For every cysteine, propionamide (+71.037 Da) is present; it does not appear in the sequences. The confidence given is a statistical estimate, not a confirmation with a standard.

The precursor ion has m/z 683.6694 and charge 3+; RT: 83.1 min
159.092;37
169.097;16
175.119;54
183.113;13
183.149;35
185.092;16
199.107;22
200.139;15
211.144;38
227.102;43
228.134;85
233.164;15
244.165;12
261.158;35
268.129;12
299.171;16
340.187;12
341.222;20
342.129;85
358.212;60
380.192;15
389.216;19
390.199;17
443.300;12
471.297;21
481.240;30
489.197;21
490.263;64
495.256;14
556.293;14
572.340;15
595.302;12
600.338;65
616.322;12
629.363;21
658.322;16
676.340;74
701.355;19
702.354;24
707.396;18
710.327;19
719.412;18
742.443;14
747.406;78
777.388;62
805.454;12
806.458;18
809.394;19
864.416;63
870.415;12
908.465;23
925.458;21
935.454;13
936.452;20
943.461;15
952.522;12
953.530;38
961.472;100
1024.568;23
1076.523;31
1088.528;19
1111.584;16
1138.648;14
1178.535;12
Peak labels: {"159.092": "immonium W", "175.119": "y1", "183.149": "a2", "185.092": "internal-PS", "199.107": "internal-PE-CO", "211.144": "b2", "227.102": "internal-PE", "233.164": "internal-LF-CO", "261.158": "internal-LF", "342.129": "internal-PED", "358.212": "b3", "380.192": "y6-H2O²⁺", "389.216": "y3", "390.199": "internal-FLE", "443.300": "a4", "471.297": "b4", "481.240": "y8²⁺", "489.197": "internal-FPED", "490.263": "y4", "572.340": "a5", "600.338": "b5", "676.340": "y5", "719.412": "a6", "747.406": "b6", "777.388": "y6", "864.416": "y7", "943.461": "y8-H2O", "961.472": "y8", "1088.528": "b9"}
Best match: PLFLEFPEDPSTWTVDR
Confidence in the match: confident
Close rivals: none in contention
Chemical formula: C96H137N21O29
Calculated monoisotopic mass: 2047.9891 Da
Precursor error: -1.3 ppm
Cleavages seen: 12 of 16
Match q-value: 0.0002
Protein: Lysosomal alpha-glucosidase (GAA, Q9MYM4)
Protein positions: 713-729
Taxon: Bos taurus

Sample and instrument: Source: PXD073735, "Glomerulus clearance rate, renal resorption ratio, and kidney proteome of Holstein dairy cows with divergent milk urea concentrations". The sample was taken from Bos taurus. Conditions of this sample: strain: German Holstein; material: kidney cortex and medulla; medium: total mixed ration, 15% crude protein. The proteins underwent trypsin digestion. Mass spectrometer used: Q Exactive HF.